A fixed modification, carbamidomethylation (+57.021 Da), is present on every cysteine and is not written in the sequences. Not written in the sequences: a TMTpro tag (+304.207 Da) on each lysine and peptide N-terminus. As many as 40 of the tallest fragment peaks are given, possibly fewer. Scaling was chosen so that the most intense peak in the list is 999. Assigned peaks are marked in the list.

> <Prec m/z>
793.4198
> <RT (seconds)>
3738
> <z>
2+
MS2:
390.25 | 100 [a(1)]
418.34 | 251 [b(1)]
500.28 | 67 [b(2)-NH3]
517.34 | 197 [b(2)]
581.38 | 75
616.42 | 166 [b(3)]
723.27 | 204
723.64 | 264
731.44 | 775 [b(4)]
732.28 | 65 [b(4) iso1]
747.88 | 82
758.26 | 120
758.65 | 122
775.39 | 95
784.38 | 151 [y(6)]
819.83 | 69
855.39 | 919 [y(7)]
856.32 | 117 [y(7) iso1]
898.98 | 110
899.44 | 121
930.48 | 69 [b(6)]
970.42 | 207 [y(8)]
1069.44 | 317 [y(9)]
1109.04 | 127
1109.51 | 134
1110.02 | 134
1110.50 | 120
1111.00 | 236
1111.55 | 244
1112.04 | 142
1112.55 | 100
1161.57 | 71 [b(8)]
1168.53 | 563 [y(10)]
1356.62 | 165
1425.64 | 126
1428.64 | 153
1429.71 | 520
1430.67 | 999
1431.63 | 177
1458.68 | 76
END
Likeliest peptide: LVVDAQCAYSR [0.99]
PTMs: only the fixed ones
Calculated monoisotopic mass: 1584.8255 Da
Precursor error: -0.3 ppm
Specificity: one end was not made by the enzyme

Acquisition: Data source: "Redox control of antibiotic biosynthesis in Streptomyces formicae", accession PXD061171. The sample under study is from Streptomyces formicae. Sample conditions: material: whole-cell biomass; medium: SFM agar; time: 5 days growth. Digestion enzyme: trypsin. Mass spectrometer Orbitrap Eclipse, fragmentation CID. The fragment scans are low resolution (about ±0.5 m/z).